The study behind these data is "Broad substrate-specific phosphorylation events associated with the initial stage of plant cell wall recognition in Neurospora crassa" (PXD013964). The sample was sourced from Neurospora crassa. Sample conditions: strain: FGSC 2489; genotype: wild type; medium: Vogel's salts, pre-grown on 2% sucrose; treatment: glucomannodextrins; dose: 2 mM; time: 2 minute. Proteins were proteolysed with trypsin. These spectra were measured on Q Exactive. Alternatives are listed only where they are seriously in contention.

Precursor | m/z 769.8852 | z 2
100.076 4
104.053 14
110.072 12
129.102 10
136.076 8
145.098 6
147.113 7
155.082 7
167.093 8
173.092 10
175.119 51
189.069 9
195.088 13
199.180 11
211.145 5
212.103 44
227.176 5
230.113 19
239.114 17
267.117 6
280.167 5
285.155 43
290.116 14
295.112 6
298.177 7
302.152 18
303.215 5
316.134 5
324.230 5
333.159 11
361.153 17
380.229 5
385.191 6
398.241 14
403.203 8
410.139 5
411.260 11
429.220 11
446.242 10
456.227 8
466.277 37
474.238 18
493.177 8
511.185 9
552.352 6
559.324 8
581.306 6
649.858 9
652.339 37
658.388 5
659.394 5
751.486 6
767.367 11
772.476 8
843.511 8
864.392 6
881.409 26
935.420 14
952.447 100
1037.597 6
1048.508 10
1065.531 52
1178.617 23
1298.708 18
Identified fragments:
175.119  y1 +R
303.215  y2 +K
466.277  y3 +Y
581.306  y4 +D
652.339  y5 +A
767.367  y6 +D
881.409  y7 +N
952.447  y8 +A
1065.531  y9 +I
1178.617  y10 +L
173.092  b2 +AT
230.113  b3 +G
361.153  b4 +M
474.238  b5 +L
864.392  y7-NH3
935.420  y8-NH3
1048.508  y9-NH3
155.082  b2-H2O
212.103  b3-H2O
456.227  b5-H2O
145.098  a2
333.159  a4
446.242  a5
189.069  GM internal
199.180  LI-CO internal
227.176  LI internal
290.116  TGM internal
302.152  GML internal
403.203  TGML internal
104.053  immonium M
136.076  immonium Y
Suggested sequence: ATGMLIANDADYKR
Chance of being right: 99%
Not ruled out: none
Modified residues: none
Formula: C65H107N19O22S
Calculated monoisotopic mass: 1537.7559 Da
Error: -0.0 ppm
Explained intensity: 67%
Species: Neurospora crassa
Precursor neutral mass: 1537.756 Da
Order not fixed by the main ion series: A1-T2